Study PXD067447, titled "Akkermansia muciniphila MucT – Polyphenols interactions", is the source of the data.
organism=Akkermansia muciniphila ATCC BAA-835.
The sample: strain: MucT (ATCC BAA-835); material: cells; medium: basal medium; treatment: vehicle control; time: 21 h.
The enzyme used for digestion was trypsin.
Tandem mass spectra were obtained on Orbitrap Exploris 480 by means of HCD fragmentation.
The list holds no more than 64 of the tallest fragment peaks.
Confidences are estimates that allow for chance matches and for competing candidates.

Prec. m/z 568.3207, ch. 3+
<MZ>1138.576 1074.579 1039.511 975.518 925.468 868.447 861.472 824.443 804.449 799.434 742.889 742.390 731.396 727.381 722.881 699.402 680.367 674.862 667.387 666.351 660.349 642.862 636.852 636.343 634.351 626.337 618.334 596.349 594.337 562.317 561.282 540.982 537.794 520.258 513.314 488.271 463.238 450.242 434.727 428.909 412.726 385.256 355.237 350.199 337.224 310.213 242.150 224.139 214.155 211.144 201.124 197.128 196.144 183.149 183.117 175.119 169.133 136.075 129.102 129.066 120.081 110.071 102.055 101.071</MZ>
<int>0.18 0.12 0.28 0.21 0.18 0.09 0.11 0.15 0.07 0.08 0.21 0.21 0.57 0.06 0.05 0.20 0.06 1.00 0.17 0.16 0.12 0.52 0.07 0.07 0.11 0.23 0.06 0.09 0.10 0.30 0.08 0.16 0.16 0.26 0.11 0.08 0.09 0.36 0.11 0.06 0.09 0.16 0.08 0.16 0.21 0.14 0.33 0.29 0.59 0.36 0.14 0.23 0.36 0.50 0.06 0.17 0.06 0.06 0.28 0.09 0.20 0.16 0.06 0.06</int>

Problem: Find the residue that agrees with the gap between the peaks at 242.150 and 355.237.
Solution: The distance between the peaks is 113.087, which fits the residue mass of leucine or isoleucine (L/I), 113.084.

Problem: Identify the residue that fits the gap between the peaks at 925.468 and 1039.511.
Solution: The two peaks differ by 114.043; this matches asparagine (N), residue mass 114.043.

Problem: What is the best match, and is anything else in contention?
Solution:
#1 QILPIVNGHAM[Oxidation]QPLR, probability 0.99

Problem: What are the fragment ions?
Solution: 101.071 [a1] | 110.071 [imm H] | 175.119 [y1] | 183.149 [int. LP-CO] | 211.144 [int. LP] | 214.155 [a2] | 224.139 [b2-H2O] | 242.150 [b2] | 310.213 [int. PIV] | 337.224 [b3-H2O] | 355.237 [b3] | 385.256 [y3] | 434.727 [y7²⁺] | 450.242 [y12³⁺] | 463.238 [y8²⁺] | 513.314 [y4] | 520.258 [y9²⁺] | 561.282 [y10-NH3²⁺] | 562.317 [precursor-H2O³⁺] | 594.337 [y11-CH4SO²⁺] | 596.349 [y5-CH4SO] | 618.334 [int. PIVNGH] | 626.337 [y11²⁺] | 642.862 [y12-CH4SO²⁺] | 660.349 [y5] | 666.351 [y12-NH3²⁺] | 667.387 [y6-CH4SO] | 674.862 [y12²⁺] | 804.449 [y7-CH4SO] | 861.472 [y8-CH4SO] | 868.447 [y7] | 925.468 [y8] | 975.518 [y9-CH4SO] | 1039.511 [y9] | 1074.579 [y10-CH4SO] | 1138.576 [y10]